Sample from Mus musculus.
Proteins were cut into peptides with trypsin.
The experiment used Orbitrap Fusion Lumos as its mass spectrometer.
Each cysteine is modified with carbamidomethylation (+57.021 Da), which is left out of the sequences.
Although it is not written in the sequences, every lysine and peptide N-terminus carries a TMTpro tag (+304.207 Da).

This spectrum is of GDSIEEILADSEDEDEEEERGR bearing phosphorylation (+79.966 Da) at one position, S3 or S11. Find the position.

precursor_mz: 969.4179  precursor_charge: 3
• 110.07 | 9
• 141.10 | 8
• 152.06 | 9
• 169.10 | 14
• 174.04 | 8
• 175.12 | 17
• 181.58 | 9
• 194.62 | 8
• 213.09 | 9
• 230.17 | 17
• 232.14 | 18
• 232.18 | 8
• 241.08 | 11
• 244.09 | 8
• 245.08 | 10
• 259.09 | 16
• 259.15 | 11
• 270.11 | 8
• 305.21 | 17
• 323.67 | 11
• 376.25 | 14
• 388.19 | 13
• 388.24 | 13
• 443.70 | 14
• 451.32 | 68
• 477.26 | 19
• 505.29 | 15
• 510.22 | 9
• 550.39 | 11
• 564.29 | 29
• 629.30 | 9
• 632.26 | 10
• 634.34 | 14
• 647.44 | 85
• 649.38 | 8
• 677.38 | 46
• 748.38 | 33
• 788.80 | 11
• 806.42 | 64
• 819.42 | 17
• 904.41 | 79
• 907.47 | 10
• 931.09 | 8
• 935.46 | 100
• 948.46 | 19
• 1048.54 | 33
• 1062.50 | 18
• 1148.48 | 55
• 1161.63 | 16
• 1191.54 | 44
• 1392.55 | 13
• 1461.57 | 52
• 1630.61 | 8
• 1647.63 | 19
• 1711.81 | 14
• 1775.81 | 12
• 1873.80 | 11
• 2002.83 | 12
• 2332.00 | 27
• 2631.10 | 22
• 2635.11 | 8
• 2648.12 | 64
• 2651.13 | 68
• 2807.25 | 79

S11 is the modified position, so the peptide reads GDSIEEILADS(ph)EDEDEEEERGR. Localization to S11 is in line with b4 at 677.38, b5 at 806.42 and b6 at 935.46; localization to S3 is not.

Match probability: 99%
Annotated peaks: 175.12: y1 | 194.62: y3^2 | 232.14: y2 | 241.08: int(EE-H2O) | 245.08: int(ED) | 259.09: int(EE) | 259.15: y4^2 | 305.21: whole tag | 323.67: y5^2 | 388.19: y6^2 | 388.24: y3 | 443.70: y7-H2O^2 | 477.26: b2 | 510.22: y8^2 | 564.29: b3 | 629.30: y5-NH3 | 632.26: y10^2 | 649.38: a4 | 677.38: b4 | 788.80: y13-H3PO4^2 | 806.42: b5 | 904.41: y7 | 907.47: a6 | 935.46: b6 | 1048.54: b7 | 1148.48: y9 | 1161.63: b8 | 1392.55: y11 | 1461.57: y12-H3PO4 | 1647.63: y14-H3PO4 | 1873.80: y16-H3PO4 | 2002.83: b15 | 2332.00: y20-H3PO4